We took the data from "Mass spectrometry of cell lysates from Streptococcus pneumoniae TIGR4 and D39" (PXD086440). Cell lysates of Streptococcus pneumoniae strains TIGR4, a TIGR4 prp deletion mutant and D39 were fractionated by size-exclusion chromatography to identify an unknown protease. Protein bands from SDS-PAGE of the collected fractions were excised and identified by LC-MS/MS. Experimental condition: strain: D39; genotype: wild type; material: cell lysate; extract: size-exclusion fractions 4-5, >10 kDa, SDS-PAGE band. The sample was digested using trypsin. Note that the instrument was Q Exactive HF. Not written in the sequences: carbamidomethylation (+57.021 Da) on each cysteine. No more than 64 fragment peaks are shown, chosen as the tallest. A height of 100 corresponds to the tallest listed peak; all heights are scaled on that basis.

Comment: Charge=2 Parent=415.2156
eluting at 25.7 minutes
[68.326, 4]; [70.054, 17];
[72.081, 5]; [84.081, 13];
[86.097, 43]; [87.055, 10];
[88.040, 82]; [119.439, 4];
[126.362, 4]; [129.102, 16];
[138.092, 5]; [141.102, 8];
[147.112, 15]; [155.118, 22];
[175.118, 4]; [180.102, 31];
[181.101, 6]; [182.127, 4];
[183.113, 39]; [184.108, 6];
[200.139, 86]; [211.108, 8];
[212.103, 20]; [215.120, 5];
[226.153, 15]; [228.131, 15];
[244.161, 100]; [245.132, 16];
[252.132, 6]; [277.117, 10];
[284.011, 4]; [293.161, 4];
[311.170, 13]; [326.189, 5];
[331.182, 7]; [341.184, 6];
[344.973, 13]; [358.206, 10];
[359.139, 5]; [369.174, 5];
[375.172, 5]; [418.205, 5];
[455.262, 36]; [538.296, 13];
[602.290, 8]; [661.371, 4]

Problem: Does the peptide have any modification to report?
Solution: Yes. What should be reported: oxidation on M3.

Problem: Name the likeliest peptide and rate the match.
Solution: NLM[+15.9949]PNPK
P(correct): 0.99
Also possible: none found

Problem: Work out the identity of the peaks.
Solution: 84.08: immonium K-17 | 86.10: immonium L/I | 87.06: a1 | 129.10: y1-18 | 147.11: y1 | 184.11: internal PN-28 | 200.14: a2 | 211.11: b2-17 | 212.10: internal PN | 226.15: y2-18 | 228.13: b2 | 244.16: y2 | 311.17: b3-64 | 341.18: y3-17 | 358.21: y3 | 359.14: internal M[+15.9949]PN | 375.17: b3 | 455.26: y4 | 538.30: y5-64 | 602.29: y5

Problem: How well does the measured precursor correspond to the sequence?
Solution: Calculation gives m/z 415.2155, hence an error of +0.3 ppm.